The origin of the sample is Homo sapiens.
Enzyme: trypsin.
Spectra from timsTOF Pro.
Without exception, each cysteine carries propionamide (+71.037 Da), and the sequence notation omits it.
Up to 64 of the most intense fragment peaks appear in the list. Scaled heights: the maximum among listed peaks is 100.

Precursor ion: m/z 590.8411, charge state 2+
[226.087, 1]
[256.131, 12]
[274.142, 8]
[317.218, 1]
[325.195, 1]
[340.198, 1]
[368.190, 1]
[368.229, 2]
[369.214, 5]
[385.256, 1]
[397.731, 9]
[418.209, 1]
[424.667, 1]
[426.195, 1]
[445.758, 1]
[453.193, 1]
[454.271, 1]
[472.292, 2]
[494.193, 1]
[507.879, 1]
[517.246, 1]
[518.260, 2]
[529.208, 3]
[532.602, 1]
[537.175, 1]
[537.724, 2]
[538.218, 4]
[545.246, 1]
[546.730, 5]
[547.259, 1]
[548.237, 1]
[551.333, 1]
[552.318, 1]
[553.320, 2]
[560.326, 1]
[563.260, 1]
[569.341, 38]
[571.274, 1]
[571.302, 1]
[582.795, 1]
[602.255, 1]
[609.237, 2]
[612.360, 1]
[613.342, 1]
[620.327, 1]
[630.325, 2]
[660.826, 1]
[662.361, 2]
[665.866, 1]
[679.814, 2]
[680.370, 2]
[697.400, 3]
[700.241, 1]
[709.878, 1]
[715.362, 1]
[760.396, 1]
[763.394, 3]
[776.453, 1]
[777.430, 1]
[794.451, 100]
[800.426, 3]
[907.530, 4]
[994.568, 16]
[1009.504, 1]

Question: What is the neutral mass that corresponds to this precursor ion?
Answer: By the relation M = (m/z − 1.00728) × 2, M is 1179.668 Da.

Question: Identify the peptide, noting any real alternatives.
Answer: SVSIPQPSPLR (99%)

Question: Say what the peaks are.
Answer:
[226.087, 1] ?
[256.131, 12] b3-H2O
[274.142, 8] b3
[317.218, 1] ?
[325.195, 1] ?
[340.198, 1] y6-H2O(2+)
[368.190, 1] ?
[368.229, 2] y3-NH3
[369.214, 5] b4-H2O
[385.256, 1] y3
[397.731, 9] y7(2+)
[418.209, 1] ?
[424.667, 1] ?
[426.195, 1] ?
[445.758, 1] y8-NH3(2+)
[453.193, 1] ?
[454.271, 1] y8(2+)
[472.292, 2] y4
[494.193, 1] ?
[507.879, 1] ?
[517.246, 1] ?
[518.260, 2] ?
[529.208, 3] ?
[532.602, 1] ?
[537.175, 1] ?
[537.724, 2] ?
[538.218, 4] ?
[545.246, 1] ?
[546.730, 5] ?
[547.259, 1] ?
[548.237, 1] ?
[551.333, 1] y5-H2O
[552.318, 1] y5-NH3
[553.320, 2] ?
[560.326, 1] ?
[563.260, 1] ?
[569.341, 38] y5
[571.274, 1] ?
[571.302, 1] ?
[582.795, 1] ?
[602.255, 1] ?
[609.237, 2] ?
[612.360, 1] ?
[613.342, 1] ?
[620.327, 1] ?
[630.325, 2] ?
[660.826, 1] ?
[662.361, 2] ?
[665.866, 1] ?
[679.814, 2] ?
[680.370, 2] y6-NH3
[697.400, 3] y6
[700.241, 1] ?
[709.878, 1] ?
[715.362, 1] ?
[760.396, 1] ?
[763.394, 3] ?
[776.453, 1] ?
[777.430, 1] y7-NH3
[794.451, 100] y7
[800.426, 3] ?
[907.530, 4] y8
[994.568, 16] y9
[1009.504, 1] ?

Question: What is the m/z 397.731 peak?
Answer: The peak at m/z 397.731 comes from y7(2+), that is, the last 7 residues (PQPSPLR), charge 2+.

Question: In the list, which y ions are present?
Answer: y3, y4, y5, y6, y7, y8 and y9.

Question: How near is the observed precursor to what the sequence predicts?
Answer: A theoretical m/z of 590.8379 puts the error at +5.5 ppm.